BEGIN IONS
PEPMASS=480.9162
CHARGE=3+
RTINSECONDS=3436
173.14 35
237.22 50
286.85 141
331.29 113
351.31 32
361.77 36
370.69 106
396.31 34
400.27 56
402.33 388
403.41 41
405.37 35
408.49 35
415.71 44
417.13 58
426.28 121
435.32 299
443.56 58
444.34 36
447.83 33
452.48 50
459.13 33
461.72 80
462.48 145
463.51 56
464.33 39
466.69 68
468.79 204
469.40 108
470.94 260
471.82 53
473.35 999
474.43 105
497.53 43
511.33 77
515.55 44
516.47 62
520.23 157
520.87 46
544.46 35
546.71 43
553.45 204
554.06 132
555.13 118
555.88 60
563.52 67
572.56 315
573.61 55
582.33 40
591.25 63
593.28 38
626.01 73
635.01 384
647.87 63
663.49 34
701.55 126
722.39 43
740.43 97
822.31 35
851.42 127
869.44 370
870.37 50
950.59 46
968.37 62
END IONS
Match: DGYKFEEVAAAIK (0.99)
Monoisotopic mass: 1439.7296 Da; Precursor error: -2.0 ppm; Bonds covered: 9 of 12; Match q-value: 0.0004; Precursor neutral mass: 1439.727 Da
Marked peaks: 331.29 y_3; 402.33 y_4; 473.35 y_5; 237.22 y_5^2; 572.56 y_6; 286.85 y_6^2; 701.55 y_7; 351.31 y_7^2; 553.45 y_10^2; 635.01 y_11^2; 663.49 y_12^2; 173.14 b_2; 740.43 b_6; 370.69 b_6^2; 869.44 b_7; 435.32 b_7^2; 520.23 b_9^2; 647.87 b_12^2; 722.39 b_6-H2O; 851.42 b_7-H2O; 426.28 b_7-H2O^2; 403.41 y_4 M+1; 474.43 y_5 M+1; 573.61 y_6 M+1; 870.37 b_7 M+1

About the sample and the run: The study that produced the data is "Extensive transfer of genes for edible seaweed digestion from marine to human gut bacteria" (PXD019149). Sample from Bacteroides thetaiotaomicron. The sample: strain: 3731. Proteolysis was carried out with trypsin. Acquisition: CID on LTQ Orbitrap Classic. Fragment m/z values are accurate only to about 0.5.